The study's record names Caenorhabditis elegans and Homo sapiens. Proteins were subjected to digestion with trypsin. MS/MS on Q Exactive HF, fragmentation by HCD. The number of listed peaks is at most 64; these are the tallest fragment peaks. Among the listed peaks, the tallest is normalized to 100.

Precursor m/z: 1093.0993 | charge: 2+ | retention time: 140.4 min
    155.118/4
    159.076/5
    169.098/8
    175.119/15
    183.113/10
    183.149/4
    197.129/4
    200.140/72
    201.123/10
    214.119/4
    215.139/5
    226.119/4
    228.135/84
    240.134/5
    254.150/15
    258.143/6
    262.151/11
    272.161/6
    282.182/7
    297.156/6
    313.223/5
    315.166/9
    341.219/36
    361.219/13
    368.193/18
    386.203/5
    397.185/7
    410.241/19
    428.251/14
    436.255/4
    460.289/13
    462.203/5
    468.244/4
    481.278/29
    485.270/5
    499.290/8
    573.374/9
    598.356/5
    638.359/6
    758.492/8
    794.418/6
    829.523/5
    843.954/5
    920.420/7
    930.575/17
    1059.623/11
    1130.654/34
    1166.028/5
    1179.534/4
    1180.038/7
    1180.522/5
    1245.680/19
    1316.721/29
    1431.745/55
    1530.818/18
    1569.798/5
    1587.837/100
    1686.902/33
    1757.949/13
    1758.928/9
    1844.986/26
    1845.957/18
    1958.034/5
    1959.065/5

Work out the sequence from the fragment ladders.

The precursor is at m/z 1093.0993, its charge is 2+, and its neutral mass is 2184.184 Da.

The y series goes from the C-terminus, and its starting value is water plus a proton (19.018):
y1 175.119: +156.101 = R
y2 262.151: +87.032 = S
y3 361.219: +99.068 = V
y4 460.289: +99.070 = V
y5 573.374: +113.085 = L/I
y6 758.492: +185.118 = K(+57.02)
y7 829.523: +71.031 = A
y8 930.575: +101.052 = T
y9 1059.623: +129.048 = E
y10 1130.654: +71.031 = A
y11 1245.680: +115.026 = D
y12 1316.721: +71.041 = A
y13 1431.745: +115.024 = D
y14 1530.818: +99.073 = V
y15 1587.837: +57.019 = G
y16 1686.902: +99.065 = V
y17 1757.949: +71.047 = A
y18 1844.986: +87.037 = S
Last y -> MH+ (whole peptide): 340.21 = a gap, left open

b ions: N-terminus first, starting mass one proton (1.007):
b2 228.135: +227.128 = possibly A + R, or L/I + N, or Q + V (order not shown)
b3 341.219: +113.084 = L/I
b4 428.251: +87.032 = S
b5 499.290: +71.039 = A
b6 598.356: +99.066 = V

From these steps alone: [gap 227.128]LSAVGVDADAETAK[Carbamidomethyl]LVVSR. Leu and Ile weigh the same, so both are written L.

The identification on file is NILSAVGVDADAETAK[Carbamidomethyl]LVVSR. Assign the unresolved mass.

- NI: calculated 227.127, observed 227.128
Total: 2184.175 Da calculated, 2184.184 Da from the precursor.

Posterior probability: 0.90
Fragment annotation:
175.12  y1
262.15  y2
361.22  y3
460.29  y4
573.37  y5
758.49  y6
829.52  y7
930.58  y8
1059.62  y9
1130.65  y10
1245.68  y11
1316.72  y12
1431.75  y13
1530.82  y14
1587.84  y15
794.42  y15++
1686.90  y16
843.95  y16++
1757.95  y17
1844.99  y18
228.14  b2
341.22  b3
428.25  b4
499.29  b5
598.36  b6
410.24  b4-H2O
481.28  b5-H2O
638.36  b7-NH3
200.14  a2
313.22  a3
159.08  internal SA
183.11  internal LS-H2O
201.12  internal LS
240.13  internal SAV-H2O
254.15  internal LSA-H2O
258.14  internal SAV
272.16  internal LSA
315.17  internal SAVG